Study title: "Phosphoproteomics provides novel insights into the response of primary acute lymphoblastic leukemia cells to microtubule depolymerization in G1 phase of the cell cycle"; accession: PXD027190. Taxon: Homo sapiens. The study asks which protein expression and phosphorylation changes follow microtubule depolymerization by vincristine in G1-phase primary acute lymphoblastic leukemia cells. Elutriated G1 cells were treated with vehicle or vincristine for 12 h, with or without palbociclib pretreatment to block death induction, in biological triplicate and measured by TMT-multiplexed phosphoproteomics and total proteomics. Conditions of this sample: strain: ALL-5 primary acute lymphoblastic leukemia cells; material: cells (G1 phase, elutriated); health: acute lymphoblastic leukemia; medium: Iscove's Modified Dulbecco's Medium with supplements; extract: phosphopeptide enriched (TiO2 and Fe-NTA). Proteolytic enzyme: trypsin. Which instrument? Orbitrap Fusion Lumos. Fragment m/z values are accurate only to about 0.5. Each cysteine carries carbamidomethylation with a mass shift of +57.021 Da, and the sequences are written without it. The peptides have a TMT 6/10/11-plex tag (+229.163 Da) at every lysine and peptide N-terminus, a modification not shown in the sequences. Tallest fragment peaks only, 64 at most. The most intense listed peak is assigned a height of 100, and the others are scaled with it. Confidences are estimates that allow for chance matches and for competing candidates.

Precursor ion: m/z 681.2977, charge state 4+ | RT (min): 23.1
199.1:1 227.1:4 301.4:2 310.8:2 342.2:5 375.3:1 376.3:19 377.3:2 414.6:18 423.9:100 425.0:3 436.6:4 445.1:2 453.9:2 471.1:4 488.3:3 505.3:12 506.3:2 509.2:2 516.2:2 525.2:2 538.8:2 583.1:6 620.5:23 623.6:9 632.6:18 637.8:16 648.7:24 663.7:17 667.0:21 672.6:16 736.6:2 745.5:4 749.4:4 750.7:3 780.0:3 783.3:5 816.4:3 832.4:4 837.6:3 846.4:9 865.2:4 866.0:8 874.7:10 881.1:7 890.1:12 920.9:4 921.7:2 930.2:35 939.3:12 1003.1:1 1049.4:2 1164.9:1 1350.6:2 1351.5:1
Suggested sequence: AISEDSGCDSVT[Phospho]DTEPEDEK
P(correct): 0.60
Competing matches: AISEDSGCDS[Phospho]VTDTEPEDEK (confidence 0.30); AISEDSGCDSVTDT[Phospho]EPEDEK (confidence 0.05)
The peaks do not settle the modification site.
Protein's organism: Homo sapiens
Matched peaks (best match): y3^2 (310.8); y1 (376.3); y1 isotope (377.3); y5^2 (423.9); y2 (505.3); y2 isotope (506.3); b8^2 (525.2); y7^2 (538.8); y3 (620.5); y9-H3PO4^2 (637.8); b11-H2O^2 (667.0); y10^2 (736.6); b5 (745.5); y4 (749.4); y11^2 (780.0); b6 (832.4); y12^2 (837.6); y5 (846.4); b14^2 (874.7); b15-H3PO4^2 (890.1); b15-H2O^2 (930.2); b15^2 (939.3); b11 (1350.6); b11 isotope (1351.5)